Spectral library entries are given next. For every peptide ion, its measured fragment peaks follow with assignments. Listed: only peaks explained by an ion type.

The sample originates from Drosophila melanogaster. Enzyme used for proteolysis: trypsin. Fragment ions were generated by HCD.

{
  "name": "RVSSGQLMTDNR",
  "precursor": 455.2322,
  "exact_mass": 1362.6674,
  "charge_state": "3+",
  "MZ": [101.072, 104.054, 112.088, 158.093, 175.120, 186.088, 235.131, 242.151, 272.137, 289.163, 404.190, 412.233, 430.242, 459.270, 487.264, 488.213, 505.239, 587.329, 598.296, 615.323, 618.270, 636.280, 700.414, 711.382, 728.408, 731.358, 749.366],
  "intensity": [10, 27, 4, 4, 18, 4, 4, 12, 11, 72, 13, 7, 9, 5, 38, 4, 73, 24, 7, 100, 10, 65, 34, 9, 36, 4, 20],
  "ann": ["immonium Q", "immonium M", "immonium R-NH3", "y1-NH3", "y1", "int. GQ", "b5-H2O 2+", "int. QL", "y2-NH3", "y2", "y3", "b4-H2O", "b4", "a5", "b5", "y4-NH3", "y4", "a6", "b6-NH3", "b6", "y5-H2O", "y5", "a7", "b7-NH3", "b7", "y6-H2O", "y6"]
}
P(correct): 99%

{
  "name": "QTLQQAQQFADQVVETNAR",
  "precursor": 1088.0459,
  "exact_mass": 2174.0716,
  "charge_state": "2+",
  "MZ": [175.120, 212.104, 230.115, 242.151, 246.157, 257.126, 326.172, 328.162, 343.199, 360.201, 370.210, 453.248, 454.232, 461.251, 471.260, 582.288, 590.292, 652.341, 653.330, 670.348, 689.362, 788.429, 798.408, 916.490, 1031.524, 1056.514, 1079.041, 1102.554, 1249.621, 1359.683, 1360.662, 1377.676, 1488.715, 1505.728, 1576.790],
  "intensity": [37, 19, 20, 21, 16, 16, 17, 26, 28, 27, 16, 24, 36, 67, 19, 25, 100, 16, 36, 12, 60, 37, 16, 68, 55, 20, 47, 86, 100, 16, 31, 37, 31, 43, 55],
  "ann": ["y1", "b2-H2O", "b2", "int. LQ", "y2", "int. QQ", "b3-NH3", "int. QQA", "b3", "y3", "int. LQQ", "b4-H2O", "b4-NH3", "y4", "b4", "b5-NH3", "y5", "b6-H2O", "b6-NH3", "b6", "y6", "y7", "b7", "y8", "y9", "b9-NH3", "precursor-H2O 2+", "y10", "y11", "y12-H2O", "y12-NH3", "y12", "y13-NH3", "y13", "y14"]
}
P(correct): 99%

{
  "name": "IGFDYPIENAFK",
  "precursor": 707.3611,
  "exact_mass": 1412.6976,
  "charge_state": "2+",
  "MZ": [102.056, 120.082, 129.103, 130.087, 136.076, 143.118, 147.113, 171.114, 177.103, 183.150, 186.088, 205.098, 211.145, 251.104, 263.104, 279.098, 294.182, 318.182, 320.125, 340.188, 365.219, 433.209, 454.231, 479.262, 525.269, 608.306, 672.338, 721.389, 801.420, 818.444, 981.509, 1096.536, 1300.630],
  "intensity": [5, 83, 18, 5, 32, 9, 8, 19, 7, 9, 5, 7, 5, 5, 9, 5, 7, 5, 22, 6, 4, 15, 9, 13, 15, 12, 7, 10, 5, 100, 30, 16, 16],
  "ann": ["immonium E", "immonium F", "y1-H2O", "y1-NH3", "immonium Y", "a2", "y1", "b2", "int. GF-CO", "int. PI-CO", "int. NA", "int. GF", "int. PI", "int. DY-CO", "int. FD", "int. DY", "y2", "b3", "int. GFD", "int. PIE", "y3", "b4", "int. PIEN", "y4", "int. PIENA", "y5", "int. PIENAF", "y6", "y7-NH3", "y7", "y8", "y9", "y11"]
}
P(correct): 99%